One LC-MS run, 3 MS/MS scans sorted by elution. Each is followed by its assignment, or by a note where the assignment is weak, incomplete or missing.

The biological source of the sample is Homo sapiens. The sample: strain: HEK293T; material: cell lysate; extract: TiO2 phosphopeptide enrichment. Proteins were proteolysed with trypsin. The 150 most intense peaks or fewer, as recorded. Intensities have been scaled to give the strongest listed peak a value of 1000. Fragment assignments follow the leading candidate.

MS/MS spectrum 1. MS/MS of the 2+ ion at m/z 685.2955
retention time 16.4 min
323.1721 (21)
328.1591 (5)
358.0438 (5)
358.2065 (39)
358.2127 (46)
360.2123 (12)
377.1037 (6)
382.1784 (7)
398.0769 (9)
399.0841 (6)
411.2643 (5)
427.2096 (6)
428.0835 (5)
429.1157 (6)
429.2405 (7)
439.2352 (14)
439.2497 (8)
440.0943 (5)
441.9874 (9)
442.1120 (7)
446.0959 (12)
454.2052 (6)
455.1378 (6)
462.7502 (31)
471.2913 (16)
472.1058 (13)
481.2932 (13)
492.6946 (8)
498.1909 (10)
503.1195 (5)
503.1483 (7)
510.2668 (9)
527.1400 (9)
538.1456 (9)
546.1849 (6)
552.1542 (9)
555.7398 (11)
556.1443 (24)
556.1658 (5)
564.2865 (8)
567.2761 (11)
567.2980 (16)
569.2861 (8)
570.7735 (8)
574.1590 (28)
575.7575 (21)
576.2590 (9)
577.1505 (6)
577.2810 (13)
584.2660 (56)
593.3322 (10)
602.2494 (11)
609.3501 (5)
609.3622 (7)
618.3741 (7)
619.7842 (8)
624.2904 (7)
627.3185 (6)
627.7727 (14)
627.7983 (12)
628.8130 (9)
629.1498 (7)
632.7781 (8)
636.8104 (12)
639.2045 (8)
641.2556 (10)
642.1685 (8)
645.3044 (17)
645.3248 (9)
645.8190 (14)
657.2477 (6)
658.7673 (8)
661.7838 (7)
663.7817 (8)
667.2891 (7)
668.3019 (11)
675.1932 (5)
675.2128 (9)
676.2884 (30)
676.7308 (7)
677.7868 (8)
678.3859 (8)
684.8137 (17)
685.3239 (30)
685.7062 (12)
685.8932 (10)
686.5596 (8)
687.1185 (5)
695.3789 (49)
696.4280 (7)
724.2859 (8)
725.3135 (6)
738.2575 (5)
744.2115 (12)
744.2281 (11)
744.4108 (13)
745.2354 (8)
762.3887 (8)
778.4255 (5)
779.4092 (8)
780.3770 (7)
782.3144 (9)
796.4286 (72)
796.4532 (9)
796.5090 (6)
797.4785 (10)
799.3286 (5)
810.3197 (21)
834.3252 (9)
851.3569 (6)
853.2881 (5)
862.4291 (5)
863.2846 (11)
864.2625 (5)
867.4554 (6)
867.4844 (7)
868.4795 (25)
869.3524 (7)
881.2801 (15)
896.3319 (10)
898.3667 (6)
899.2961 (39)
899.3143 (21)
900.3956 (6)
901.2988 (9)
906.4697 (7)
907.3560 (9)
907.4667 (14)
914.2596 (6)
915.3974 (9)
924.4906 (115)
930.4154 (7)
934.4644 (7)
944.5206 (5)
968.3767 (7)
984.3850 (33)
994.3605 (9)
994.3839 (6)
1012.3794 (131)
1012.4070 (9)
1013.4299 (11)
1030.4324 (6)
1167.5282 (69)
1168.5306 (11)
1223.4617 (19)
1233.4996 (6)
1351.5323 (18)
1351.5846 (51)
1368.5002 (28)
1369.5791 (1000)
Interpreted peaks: 358.2065 = y3; 428.0835 = b3-H2O; 446.0959 = b3; 462.7502 = y9 2+; 471.2913 = y4; 503.1195 = b4; 556.1443 = b5-H2O; 574.1590 = b5; 575.7575 = y10-NH3 2+; 576.2590 = y10-NH3 2+ 13C; 584.2660 = y10 2+; 627.7727 = y11 2+; 675.1932 = b6; 676.2884 = prec-H2O 2+; 695.3789 = y6; 744.2281 = b7-H2O; 745.2354 = b7-H2O 13C; 778.4255 = y7-H2O; 779.4092 = y7-NH3; 796.4286 = y7; 867.4554 = y8; 881.2801 = b8-H2O; 899.2961 = b8; 906.4697 = y9-H2O; 907.4667 = y9-NH3; 924.4906 = y9; 984.3850 = a9; 994.3605 = b9-H2O; 1012.3794 = b9; 1167.5282 = y10; 1168.5306 = y10 13C; 1223.4617 = b11; 1369.5791 = prec
Assignment: DSY(ph)GATSHLPNK
Confidence: 0.99
Also possible: nothing close
Share of listed intensity explained: 62%

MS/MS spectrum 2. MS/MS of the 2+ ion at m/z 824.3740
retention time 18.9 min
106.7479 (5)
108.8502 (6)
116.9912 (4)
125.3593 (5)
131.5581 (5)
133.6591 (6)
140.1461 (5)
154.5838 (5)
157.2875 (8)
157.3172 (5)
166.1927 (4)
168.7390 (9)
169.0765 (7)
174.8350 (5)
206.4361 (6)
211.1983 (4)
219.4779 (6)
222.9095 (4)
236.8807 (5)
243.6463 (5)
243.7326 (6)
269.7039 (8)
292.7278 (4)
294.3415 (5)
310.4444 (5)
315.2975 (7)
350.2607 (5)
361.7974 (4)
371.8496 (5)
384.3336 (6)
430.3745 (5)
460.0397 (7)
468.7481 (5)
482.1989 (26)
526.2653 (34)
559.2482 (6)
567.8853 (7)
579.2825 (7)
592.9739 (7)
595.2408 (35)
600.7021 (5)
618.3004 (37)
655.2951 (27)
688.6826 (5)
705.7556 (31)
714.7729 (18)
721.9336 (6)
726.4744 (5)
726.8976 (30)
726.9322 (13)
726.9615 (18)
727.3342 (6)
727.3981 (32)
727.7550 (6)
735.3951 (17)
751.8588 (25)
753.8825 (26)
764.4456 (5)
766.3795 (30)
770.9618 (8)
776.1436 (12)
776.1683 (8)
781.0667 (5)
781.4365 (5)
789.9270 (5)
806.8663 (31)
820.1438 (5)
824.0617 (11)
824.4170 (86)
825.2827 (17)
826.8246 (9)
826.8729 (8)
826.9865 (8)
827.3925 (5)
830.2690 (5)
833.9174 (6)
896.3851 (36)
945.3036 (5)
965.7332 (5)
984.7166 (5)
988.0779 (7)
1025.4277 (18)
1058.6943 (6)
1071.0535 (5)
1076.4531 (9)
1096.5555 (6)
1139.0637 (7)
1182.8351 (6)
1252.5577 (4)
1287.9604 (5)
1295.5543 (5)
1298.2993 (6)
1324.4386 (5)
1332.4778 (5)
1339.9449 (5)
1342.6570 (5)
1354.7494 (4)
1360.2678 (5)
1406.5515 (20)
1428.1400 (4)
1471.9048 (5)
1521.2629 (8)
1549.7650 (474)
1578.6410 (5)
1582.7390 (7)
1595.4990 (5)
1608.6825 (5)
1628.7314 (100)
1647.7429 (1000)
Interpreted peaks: 482.1989 = y4; 896.3851 = y7; 1025.4277 = y8; 1406.5515 = y11; 1647.7429 = prec
Assignment: KLITS(ph)EEERS(ph)PAK
Confidence: 0.45
Also possible: KLIT(ph)SEEERS(ph)PAK [0.40]

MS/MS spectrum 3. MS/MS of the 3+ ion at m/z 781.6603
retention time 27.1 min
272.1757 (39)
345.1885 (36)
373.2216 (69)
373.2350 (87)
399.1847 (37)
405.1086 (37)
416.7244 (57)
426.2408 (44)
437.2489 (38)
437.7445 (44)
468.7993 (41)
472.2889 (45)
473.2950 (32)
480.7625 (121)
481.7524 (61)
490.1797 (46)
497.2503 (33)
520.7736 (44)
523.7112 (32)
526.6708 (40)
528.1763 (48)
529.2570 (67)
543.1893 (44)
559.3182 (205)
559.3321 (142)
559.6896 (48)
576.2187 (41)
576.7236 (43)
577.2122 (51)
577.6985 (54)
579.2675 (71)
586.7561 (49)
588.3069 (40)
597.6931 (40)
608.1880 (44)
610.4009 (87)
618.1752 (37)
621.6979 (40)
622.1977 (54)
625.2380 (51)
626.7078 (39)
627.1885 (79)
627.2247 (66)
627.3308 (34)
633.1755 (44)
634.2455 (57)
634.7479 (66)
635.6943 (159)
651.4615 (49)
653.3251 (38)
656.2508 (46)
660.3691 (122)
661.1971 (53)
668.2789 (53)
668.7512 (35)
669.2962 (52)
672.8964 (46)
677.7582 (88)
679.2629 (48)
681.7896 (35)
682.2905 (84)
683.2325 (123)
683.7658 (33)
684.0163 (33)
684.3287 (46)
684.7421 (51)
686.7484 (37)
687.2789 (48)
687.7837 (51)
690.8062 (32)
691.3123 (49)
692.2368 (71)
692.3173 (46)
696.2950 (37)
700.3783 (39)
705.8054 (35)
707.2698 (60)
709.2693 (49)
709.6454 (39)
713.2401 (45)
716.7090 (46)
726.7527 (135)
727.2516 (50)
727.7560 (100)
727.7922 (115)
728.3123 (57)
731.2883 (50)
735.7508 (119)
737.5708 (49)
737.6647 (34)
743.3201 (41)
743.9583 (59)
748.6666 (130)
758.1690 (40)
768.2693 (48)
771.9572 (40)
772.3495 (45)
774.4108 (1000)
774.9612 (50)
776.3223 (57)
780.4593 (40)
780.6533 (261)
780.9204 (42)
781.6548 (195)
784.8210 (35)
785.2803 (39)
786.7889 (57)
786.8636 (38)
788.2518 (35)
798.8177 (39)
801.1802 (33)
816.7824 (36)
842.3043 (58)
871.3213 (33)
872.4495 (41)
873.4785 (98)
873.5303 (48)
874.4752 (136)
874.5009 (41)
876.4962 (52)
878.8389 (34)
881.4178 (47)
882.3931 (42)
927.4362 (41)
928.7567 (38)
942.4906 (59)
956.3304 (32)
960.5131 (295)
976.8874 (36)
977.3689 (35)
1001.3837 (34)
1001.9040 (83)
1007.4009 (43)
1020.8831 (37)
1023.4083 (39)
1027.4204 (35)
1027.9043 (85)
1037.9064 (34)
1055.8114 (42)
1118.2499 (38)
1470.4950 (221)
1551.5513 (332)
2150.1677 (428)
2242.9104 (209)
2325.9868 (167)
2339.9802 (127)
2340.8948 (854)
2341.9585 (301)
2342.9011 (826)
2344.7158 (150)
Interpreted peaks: 272.1757 = y2; 345.1885 = b3; 373.2216 = y3; 437.2489 = y9 2+; 472.2889 = y4; 480.7625 = y10 2+; 543.1893 = b9-H3PO4 2+; 559.3182 = y5; 627.1885 = b10-NH3 2+; 635.6943 = b10 2+; 660.3691 = y6; 683.2325 = b11-H2O 2+; 692.2368 = b11 2+; 726.7527 = b12-H2O 2+; 727.2516 = b12-H2O 2+ 13C; 735.7508 = b12 2+; 774.4108 = y8; 785.2803 = b13 2+; 842.3043 = b15 2+; 873.4785 = y9; 942.4906 = y10-H2O; 956.3304 = b8-H3PO4; 960.5131 = y10; 976.8874 = b18-H2O 2+; 977.3689 = b18-NH3 2+; 1027.9043 = b19-NH3 2+; 1470.4950 = b12; 1551.5513 = b13-H2O
Assignment: RTSS(ph)TC(cam)S(ph)NESLSVGGTSVTPR
Confidence: 0.15
Also possible: RTS(ph)STC(cam)S(ph)NESLSVGGTSVTPR [0.15]; RTSST(ph)C(cam)S(ph)NESLSVGGTSVTPR [0.10]; RTS(ph)S(ph)TC(cam)SNESLSVGGTSVTPR [0.10]